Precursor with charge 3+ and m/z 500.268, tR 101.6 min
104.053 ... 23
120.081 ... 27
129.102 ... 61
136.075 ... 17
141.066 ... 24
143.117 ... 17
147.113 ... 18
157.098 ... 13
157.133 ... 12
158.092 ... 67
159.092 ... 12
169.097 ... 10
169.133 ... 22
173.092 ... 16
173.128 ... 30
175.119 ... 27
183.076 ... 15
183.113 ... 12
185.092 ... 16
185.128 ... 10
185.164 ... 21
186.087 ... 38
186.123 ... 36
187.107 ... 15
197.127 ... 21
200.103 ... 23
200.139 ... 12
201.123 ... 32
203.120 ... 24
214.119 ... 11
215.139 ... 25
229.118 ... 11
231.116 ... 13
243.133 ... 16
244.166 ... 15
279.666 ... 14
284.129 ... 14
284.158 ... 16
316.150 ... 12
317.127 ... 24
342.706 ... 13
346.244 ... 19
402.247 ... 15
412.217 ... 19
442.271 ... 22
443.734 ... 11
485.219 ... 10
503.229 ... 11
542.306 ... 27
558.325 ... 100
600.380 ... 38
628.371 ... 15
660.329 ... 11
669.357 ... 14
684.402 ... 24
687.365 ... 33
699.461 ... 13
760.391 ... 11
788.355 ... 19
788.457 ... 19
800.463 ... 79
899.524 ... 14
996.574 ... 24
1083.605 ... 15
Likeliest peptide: NAMVSPVLEPDAKK
Confidence in the match: 99%
Also possible: none close
Modifications: none
Calculated monoisotopic mass: 1497.7861 Da
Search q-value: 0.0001
Observed mass: 1497.782 Da
Residues the ladder does not order: N1-A2, V7-L8, P10-D11, A12-K13
What each peak is:
imm(M) 104.053
y1-H2O 129.102
y1 147.113
a2 158.092
b2 186.087
y5^2 279.666
internal-VSP 284.158
b3 317.127
y3 346.244
internal-PDAK 412.217
b5-H2O 485.219
b5 503.229
y10^2 542.306
y5 558.325
y6-H2O 669.357
y6 687.365
y8 899.524
y9 996.574
y10 1083.605

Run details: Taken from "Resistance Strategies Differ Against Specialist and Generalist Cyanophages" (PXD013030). Proteins extracted in 2% SDC with sonication, reduced, alkylated and digested twice with trypsin, desalted on C18 tips; label-free reverse-phase nanoLC (180 min gradient) on a Q Exactive Plus, positive mode, top-10 HCD. Sample conditions: organism: Synechococcus; treatment: cyanophage infection. The sample was digested using trypsin. MS/MS fragmentation: HCD.